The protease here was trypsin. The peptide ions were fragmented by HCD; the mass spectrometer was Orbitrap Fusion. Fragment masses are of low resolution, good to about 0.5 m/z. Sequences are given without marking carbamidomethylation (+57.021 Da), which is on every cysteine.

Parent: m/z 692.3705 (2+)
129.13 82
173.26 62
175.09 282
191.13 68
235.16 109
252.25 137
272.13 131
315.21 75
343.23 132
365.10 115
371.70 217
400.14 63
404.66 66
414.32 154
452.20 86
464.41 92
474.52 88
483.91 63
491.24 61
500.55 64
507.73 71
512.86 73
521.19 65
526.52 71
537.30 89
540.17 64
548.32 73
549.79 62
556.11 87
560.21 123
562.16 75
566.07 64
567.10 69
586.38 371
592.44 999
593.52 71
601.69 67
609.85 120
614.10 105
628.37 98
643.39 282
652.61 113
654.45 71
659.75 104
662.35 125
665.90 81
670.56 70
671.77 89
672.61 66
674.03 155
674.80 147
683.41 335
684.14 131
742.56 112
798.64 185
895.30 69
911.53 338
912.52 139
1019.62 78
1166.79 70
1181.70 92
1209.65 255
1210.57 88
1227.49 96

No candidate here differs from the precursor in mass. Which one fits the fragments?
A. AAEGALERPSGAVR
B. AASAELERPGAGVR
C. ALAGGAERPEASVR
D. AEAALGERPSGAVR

D. Per candidate, the matched b and y ions number 11 for A, 5 for B, 4 for C and 15 for D.

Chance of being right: 99%
Marked peaks: 175.09 [y1] | 586.38 [y6] | 742.56 [y7] | 371.70 [y7²⁺] | 592.44 [y12²⁺] | 272.13 [b3] | 343.23 [b4] | 1209.65 [b13] | 911.53 [y9-NH3] | 1166.79 [y12-NH3] | 173.26 [a2] | 315.21 [a4] | 1181.70 [a13] | 683.41 [prec-H2O²⁺] | 912.52 [y9-NH3+i] | 1210.57 [b13+i]